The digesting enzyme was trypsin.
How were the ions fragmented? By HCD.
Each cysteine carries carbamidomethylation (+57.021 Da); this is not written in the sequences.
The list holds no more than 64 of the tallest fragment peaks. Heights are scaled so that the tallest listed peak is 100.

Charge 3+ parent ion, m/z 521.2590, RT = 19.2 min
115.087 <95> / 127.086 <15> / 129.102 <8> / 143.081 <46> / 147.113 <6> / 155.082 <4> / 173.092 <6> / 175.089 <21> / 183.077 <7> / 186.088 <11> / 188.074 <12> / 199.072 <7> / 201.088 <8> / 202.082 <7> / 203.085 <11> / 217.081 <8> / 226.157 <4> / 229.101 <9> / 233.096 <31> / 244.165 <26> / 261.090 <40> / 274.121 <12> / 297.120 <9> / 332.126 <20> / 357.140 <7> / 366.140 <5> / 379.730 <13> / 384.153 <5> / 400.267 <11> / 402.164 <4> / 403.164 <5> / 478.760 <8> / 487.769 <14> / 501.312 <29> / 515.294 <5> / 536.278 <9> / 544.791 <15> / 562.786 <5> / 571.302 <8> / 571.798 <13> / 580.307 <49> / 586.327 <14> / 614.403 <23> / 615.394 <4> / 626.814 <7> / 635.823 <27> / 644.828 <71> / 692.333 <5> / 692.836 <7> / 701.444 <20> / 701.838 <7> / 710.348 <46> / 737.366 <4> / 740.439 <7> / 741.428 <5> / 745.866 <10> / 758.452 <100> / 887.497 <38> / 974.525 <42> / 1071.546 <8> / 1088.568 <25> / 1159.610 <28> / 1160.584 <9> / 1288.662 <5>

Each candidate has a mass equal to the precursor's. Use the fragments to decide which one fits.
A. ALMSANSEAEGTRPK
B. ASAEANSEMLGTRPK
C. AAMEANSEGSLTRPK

It is C, AAMEANSEGSLTRPK.

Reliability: high, 99%
What each peak is: y7 (758.45); a2 (115.09); y12(2+) (644.83); y11(2+) (580.31); y13(2+) (710.35); b2 (143.08); y9 (974.53); internal ME (261.09); y8 (887.50); internal ME-CO (233.10); y4 (501.31); y11 (1159.61); y12-H2O(2+) (635.82); y2 (244.17); y10 (1088.57); y5 (614.40); internal AM-CO (175.09); internal AME (332.13); y10(2+) (544.79); y9(2+) (487.77); y7(2+) (379.73); y11-NH3(2+) (571.80); b3 (274.12); y3 (400.27); internal AN (186.09); internal AM (203.09); y14(2+) (745.87); y10-NH3(2+) (536.28); internal EA (201.09); y11-H2O(2+) (571.30); y10-NH3 (1071.55); internal SE (217.08); y1-H2O (129.10); y9-H2O(2+) (478.76); internal EA-H2O (183.08); y13-NH3(2+) (701.84); internal SE-H2O (199.07); internal NS (202.08); y7-H2O (740.44); y1 (147.11); internal EA-CO (173.09); y12 (1288.66); y7-NH3 (741.43); b4 (403.16); y2-H2O (226.16); internal EANS (402.16)